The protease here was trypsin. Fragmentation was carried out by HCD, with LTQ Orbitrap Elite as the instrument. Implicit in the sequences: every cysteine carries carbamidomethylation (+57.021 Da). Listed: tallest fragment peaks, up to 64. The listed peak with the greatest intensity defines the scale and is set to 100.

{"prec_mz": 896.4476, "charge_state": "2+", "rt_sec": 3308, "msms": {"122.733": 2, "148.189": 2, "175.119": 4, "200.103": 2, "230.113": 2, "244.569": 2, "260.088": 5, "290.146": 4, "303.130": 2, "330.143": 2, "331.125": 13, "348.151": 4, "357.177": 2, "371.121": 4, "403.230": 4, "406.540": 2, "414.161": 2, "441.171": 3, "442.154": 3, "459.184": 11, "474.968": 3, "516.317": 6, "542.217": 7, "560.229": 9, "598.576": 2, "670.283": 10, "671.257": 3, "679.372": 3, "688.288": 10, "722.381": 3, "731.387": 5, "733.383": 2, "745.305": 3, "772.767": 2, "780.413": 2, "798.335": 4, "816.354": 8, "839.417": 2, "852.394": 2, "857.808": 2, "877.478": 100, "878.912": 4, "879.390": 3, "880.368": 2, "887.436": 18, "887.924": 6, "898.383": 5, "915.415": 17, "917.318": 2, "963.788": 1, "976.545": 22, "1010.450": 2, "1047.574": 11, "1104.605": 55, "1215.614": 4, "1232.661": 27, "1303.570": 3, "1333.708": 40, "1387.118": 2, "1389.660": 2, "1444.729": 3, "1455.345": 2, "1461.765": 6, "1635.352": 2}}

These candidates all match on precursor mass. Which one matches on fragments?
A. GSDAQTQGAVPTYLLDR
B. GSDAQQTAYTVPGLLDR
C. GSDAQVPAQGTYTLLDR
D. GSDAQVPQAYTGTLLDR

Final answer: A, GSDAQTQGAVPTYLLDR. Number of matched b and y ions: 22 for A, 13 for B, 12 for C and 11 for D.

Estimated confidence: 0.99
Annotation: y_1 = 175.119, y_2 = 290.146, y_3 = 403.230, y_4 = 516.317, y_5 = 679.372, y_7 = 877.478, y_8 = 976.545, y_9 = 1047.574, y_10 = 1104.605, y_11 = 1232.661, y_12 = 1333.708, y_13 = 1461.765, y_13²⁺ = 731.387, b_3 = 260.088, b_4 = 331.125, b_5 = 459.184, b_6 = 560.229, b_7 = 688.288, b_8 = 745.305, b_9 = 816.354, b_10 = 915.415, b_14 = 1389.660, y_13-NH3 = 1444.729, y_13-H2O²⁺ = 722.381, b_5-H2O = 441.171, b_5-NH3 = 442.154, b_6-H2O = 542.217, b_7-H2O = 670.283, b_7-NH3 = 671.257, b_9-H2O = 798.335, b_10-NH3 = 898.383, a_4 = 303.130, precursor-H2O²⁺ = 887.436, precursor-NH3²⁺ = 887.924, int AQ = 200.103, int QT = 230.113